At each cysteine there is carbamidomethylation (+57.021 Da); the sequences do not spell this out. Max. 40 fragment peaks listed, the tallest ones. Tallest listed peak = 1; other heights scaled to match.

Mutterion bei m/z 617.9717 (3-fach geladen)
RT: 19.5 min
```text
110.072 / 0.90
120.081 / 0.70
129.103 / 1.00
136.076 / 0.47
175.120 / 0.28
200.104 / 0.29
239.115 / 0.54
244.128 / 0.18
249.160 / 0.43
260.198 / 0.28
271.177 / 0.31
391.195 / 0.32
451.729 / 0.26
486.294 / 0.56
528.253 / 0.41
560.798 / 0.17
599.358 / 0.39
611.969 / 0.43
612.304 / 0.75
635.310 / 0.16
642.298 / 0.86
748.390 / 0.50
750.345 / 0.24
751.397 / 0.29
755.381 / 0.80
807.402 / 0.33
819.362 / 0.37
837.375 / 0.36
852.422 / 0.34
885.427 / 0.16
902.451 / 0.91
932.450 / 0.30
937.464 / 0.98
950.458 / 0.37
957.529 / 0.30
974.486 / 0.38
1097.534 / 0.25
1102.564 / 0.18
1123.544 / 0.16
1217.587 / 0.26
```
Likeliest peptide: HTGPLEDSLFLNHSER
Confidence in the match: 0.99
Competing matches: none
Formula: C80H122N24O27; Precursor mass error: +1.2 ppm; Intensity explained: 59%; From protein: Sperm-associated microtubule inner protein 10 (SPMIP10, Q6ZNM6); Location: 73-88; Species: Homo sapiens; Measured neutral mass: 1850.893 Da; Termini: one end was not made by the enzyme
Peaks accounted for: imm(H) (110.072), imm(F) (120.081), y1 (175.120), b2 (239.115), y3 (391.195), y7^2 (451.729), y4 (528.253), precursor-18^3 (611.969), precursor-18^3 M+1 (612.304), b6 (635.310), y5 (642.298), b7 (750.345), y6 (755.381), y14^2 (807.402), b8-18 (819.362), b8 (837.375), y7-17 (885.427), y7 (902.451), b9-18 (932.450), b9 (950.458), b10 (1097.534), y9 (1102.564), y10 (1217.587)

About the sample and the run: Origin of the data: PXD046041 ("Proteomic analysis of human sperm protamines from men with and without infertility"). The sample was obtained from Homo sapiens. Sample conditions: material: sperm; extract: acid-extracted protamines, gel bands of protamine 1 and 2. The digestion used trypsin. Analysis was carried out on Orbitrap Fusion Lumos.